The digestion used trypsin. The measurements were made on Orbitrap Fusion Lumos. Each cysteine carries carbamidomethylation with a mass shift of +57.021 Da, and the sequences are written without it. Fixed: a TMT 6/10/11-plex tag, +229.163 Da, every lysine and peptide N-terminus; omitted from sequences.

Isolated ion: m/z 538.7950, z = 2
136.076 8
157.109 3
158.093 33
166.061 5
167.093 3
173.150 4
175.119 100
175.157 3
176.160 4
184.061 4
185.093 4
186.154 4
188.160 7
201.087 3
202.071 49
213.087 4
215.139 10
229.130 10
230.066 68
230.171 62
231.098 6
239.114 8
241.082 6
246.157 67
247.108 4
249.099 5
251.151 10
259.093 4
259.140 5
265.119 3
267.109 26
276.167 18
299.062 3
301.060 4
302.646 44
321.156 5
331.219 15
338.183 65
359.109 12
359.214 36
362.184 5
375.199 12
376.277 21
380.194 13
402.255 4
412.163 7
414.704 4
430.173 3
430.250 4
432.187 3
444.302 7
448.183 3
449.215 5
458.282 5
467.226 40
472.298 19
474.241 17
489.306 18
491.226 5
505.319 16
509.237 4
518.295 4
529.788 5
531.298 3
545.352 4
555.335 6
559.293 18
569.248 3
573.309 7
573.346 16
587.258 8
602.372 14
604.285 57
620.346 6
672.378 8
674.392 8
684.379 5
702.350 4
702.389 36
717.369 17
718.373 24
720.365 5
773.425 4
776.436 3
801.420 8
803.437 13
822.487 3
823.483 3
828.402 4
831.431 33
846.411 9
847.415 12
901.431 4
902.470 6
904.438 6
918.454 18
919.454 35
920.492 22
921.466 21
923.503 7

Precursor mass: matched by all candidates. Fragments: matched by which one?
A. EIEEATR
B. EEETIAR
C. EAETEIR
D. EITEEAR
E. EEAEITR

Best fit: D

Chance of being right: 90%
Next best: ELTEEAR (5%)
Assigned peaks, assuming the first: 175.119 -> y1; 246.157 -> y2; 375.199 -> y3; 718.373 -> y6; 359.214 -> b1; 472.298 -> b2; 573.346 -> b3; 702.389 -> b4; 831.431 -> b5; 902.470 -> b6; 157.109 -> y1-H2O; 158.093 -> y1-NH3; 229.130 -> y2-NH3; 555.335 -> b3-H2O; 684.379 -> b4-H2O; 331.219 -> a1; 444.302 -> a2; 545.352 -> a3; 674.392 -> a4; 803.437 -> a5; 529.788 -> parent-H2O(2+); 230.171 -> intact tag